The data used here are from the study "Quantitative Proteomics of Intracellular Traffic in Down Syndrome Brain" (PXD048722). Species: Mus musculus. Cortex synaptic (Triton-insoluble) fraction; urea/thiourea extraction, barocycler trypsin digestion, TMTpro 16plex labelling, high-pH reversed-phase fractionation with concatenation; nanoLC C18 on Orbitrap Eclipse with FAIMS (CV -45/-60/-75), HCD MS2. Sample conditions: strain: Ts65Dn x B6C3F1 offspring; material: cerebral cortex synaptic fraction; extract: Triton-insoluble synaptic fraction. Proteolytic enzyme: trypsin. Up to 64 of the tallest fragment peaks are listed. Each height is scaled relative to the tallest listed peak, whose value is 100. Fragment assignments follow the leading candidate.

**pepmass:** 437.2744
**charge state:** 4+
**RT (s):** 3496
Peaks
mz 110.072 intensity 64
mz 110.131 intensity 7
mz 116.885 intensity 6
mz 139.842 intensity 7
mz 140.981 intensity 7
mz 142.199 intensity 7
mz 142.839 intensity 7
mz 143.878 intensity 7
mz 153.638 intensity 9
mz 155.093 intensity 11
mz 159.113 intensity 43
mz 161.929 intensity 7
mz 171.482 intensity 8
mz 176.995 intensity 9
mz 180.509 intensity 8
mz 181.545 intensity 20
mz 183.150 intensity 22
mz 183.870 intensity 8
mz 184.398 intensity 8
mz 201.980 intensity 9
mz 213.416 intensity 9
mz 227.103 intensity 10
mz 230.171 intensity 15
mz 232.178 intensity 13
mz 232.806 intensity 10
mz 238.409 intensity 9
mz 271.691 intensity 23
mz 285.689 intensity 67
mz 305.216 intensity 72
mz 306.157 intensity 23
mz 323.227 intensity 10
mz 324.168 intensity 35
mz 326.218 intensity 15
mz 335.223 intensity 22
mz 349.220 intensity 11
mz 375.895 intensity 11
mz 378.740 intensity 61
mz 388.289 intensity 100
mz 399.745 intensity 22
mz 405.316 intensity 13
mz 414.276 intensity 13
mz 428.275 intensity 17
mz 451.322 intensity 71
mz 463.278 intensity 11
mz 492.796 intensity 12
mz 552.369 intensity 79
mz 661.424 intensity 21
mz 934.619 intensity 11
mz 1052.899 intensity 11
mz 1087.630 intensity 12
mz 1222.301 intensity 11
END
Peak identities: 110.072: H immonium, 159.113: a2, 305.216: tag ion, 306.157: b3-H2O, 324.168: b3, 378.740: b4++, 428.275: b5++, 451.322: y1, 492.796: b6++, 552.369: y2, 661.424: internal-K[TMTpro]VE
Peptide candidates:
  SVHK[TMTpro]VEPITK[TMTpro] (firm)
PTMs: a TMTpro tag on K4 and a TMTpro tag on K10 | Monoisotopic mass: 1745.0697 Da | Error: -0.7 ppm | Share of listed intensity explained: 45% | Bond coverage: 6 of 9 | Protein: Proteasome subunit alpha type-2 (Psma2, P49722) | Position in protein: 61-70 | Order not fixed by the main ion series: S1-H3, P7-I8